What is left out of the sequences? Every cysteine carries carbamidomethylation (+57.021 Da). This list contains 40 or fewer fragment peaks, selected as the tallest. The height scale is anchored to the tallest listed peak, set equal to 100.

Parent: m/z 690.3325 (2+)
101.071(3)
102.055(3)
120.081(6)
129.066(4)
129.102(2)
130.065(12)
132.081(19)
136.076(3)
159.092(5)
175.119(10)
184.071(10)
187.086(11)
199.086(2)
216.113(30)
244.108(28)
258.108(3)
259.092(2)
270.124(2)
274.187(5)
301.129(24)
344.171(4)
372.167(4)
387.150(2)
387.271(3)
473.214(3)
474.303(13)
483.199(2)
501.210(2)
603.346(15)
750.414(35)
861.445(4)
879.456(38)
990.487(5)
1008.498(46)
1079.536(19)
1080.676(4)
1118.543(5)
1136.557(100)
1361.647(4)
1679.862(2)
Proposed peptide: GWGAEEFESIVR
Estimated confidence: 99%
PTMs: none
Calculated mass: 1378.6517 Da
Mass error: -0.9 ppm
Explained intensity: 85%
Cleavages seen: 10 of 11
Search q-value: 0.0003
Neutral mass: 1378.650 Da
Order not fixed by the main ion series: G1-W2
Fragment ions: 175.119 = y1 +R, 274.187 = y2 +V, 387.271 = y3 +I, 474.303 = y4 +S, 603.346 = y5 +E, 750.414 = y6 +F, 879.456 = y7 +E, 1008.498 = y8 +E, 1079.536 = y9 +A, 1136.557 = y10 +G, 244.108 = b2 +GW, 301.129 = b3 +G, 372.167 = b4 +A, 501.210 = b5 +E, 861.445 = y7-H2O, 990.487 = y8-H2O, 1118.543 = y10-H2O, 483.199 = b5-H2O, 216.113 = a2, 344.171 = a4, 473.214 = a5, 101.071 = GA-CO internal, 129.066 = GA internal, 258.108 = GAE internal, 259.092 = EE internal, 387.150 = GAEE internal, 102.055 = immonium E, 120.081 = immonium F, 159.092 = immonium W

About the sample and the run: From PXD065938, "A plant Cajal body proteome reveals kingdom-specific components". Source species: Nicotiana benthamiana. Recorded for this sample: material: leaf nuclear fractions and isolated Cajal bodies; extract: fluorescence-activated sorted nuclei and particles, crosslink reversed; method: label-free, Orbitrap Exploris 480, top20 HCD; pooled peak list. Digestion was done with trypsin. Charge deconvolution was applied to those fragments whose charge was readable.